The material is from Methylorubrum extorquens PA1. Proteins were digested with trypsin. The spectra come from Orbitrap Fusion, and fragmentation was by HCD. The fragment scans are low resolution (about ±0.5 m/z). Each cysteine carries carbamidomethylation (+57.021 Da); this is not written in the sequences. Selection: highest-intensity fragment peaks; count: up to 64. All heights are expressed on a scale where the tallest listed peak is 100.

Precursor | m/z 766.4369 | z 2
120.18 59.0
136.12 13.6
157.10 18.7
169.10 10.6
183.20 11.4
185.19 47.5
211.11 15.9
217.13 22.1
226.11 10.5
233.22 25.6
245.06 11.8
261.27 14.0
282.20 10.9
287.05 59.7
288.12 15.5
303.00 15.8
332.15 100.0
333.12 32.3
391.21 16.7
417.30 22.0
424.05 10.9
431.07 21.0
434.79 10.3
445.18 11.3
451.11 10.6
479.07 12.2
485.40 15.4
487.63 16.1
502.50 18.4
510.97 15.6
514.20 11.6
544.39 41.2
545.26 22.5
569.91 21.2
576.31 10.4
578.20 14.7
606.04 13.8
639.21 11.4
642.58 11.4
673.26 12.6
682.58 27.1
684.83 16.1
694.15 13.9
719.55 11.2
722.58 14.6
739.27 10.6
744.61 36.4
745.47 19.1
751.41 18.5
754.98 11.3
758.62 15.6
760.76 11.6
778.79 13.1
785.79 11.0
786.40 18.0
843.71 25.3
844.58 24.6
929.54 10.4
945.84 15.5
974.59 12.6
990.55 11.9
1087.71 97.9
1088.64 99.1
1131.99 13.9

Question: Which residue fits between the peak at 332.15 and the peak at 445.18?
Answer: The distance between the peaks is 113.03, which fits the residue mass of leucine or isoleucine (L/I), 113.08.

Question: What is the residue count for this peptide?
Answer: 13 residues long.

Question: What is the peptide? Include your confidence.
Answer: {"ALFLPFVAELQQR": "99%"}

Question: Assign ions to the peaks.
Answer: 120.18 immonium F, 157.10 a2 or y1-H2O, 185.19 b2, 303.00 y2, 332.15 b3, 417.30 a4, 445.18 b4, 544.39 y4, 673.26 y5, 744.61 y6, 745.47 y6 iso1, 843.71 y7, 990.55 y8, 1087.71 y9

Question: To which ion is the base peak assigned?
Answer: m/z 332.15 is due to b3, that is, the first 3 residues (ALF), charge 1+.

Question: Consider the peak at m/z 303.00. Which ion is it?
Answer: The ion observed at m/z 303.00 is y2. It represents the last 2 residues (QR), charge 1+.

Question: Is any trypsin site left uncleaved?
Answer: None were missed.